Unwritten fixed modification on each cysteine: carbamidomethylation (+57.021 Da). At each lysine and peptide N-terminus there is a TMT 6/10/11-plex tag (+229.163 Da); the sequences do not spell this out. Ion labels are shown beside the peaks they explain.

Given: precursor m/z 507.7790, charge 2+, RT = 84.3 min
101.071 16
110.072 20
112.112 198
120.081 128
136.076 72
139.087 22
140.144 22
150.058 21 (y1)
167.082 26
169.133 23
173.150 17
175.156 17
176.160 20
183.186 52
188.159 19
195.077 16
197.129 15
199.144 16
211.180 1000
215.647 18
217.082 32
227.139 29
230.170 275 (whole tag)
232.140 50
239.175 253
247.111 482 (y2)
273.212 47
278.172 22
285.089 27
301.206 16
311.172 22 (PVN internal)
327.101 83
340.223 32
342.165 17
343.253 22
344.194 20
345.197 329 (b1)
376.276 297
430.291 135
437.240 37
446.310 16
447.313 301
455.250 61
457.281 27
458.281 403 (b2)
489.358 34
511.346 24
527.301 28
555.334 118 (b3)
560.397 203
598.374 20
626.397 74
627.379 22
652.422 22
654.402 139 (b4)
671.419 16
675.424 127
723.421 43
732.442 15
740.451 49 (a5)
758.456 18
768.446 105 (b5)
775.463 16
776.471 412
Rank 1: DIPVNPM (98%)
PTMs: only the fixed ones
Elemental formula: C42[13C]4H76N9[15N]O13S
Calculated mass: 1013.5419 Da
Mass error: +1.6 ppm
Share of listed intensity explained: 31%
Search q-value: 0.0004
Termini: one end was not made by the enzyme
Residues the ladder does not order: none

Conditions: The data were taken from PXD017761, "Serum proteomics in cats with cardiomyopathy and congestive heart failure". Taxonomy: Felis catus. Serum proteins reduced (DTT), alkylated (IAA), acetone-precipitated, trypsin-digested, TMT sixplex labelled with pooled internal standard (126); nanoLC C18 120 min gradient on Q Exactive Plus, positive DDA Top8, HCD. Experimental condition: material: serum. Digestion of the proteins employed trypsin.